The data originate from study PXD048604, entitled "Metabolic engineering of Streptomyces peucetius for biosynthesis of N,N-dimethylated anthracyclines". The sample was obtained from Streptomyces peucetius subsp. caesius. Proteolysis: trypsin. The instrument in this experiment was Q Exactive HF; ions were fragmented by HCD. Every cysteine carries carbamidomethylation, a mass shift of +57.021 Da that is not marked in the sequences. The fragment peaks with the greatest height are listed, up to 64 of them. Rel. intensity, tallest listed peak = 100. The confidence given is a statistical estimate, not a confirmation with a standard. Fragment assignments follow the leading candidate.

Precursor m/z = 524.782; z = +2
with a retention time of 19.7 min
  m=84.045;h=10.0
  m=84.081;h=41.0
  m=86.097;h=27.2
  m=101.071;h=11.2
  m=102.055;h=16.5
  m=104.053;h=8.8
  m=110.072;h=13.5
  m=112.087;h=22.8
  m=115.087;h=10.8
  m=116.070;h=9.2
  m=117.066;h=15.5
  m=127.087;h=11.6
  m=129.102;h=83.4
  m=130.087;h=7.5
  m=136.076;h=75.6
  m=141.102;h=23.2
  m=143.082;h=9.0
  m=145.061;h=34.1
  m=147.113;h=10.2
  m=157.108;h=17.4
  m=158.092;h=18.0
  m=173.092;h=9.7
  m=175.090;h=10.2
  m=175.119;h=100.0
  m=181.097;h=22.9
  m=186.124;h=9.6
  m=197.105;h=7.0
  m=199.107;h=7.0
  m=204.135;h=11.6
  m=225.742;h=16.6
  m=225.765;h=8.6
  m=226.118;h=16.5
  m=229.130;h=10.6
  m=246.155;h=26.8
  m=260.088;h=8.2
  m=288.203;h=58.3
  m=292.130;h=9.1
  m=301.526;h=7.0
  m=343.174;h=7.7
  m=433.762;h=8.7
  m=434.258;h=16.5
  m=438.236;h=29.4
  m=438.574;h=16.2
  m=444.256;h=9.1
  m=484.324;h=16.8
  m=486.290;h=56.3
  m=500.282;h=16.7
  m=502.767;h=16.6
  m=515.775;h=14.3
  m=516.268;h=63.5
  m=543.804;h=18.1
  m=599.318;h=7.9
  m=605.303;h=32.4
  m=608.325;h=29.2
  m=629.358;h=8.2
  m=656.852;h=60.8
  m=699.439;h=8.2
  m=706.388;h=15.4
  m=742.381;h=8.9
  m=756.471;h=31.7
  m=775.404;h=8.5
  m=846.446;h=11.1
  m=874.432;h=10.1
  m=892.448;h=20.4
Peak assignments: y1 +R at 175.119, y2 +A at 246.155, y4 +PT at 444.256, y6 +VY at 706.388, y8 +GE at 892.448, b3 +RGE at 343.174, b5 +VY at 605.303, b8 +PTA at 874.432, y1-H2O at 157.108, y1-NH3 at 158.092, y2-NH3 at 229.130, b2-NH3 at 197.105, a8 at 846.446, parent-H2O^2 at 515.775, parent-NH3^2 at 516.268, imm E-H2O at 84.045, imm E at 102.055, imm R-NH3 at 112.087, imm Y at 136.076
Top candidate: RGEVYPTAR
Estimated confidence: 99%
Formula: C45H73N15O14
Share of listed intensity explained: 36%
Bonds covered: 5 of 8
Neutral mass: 1047.549 Da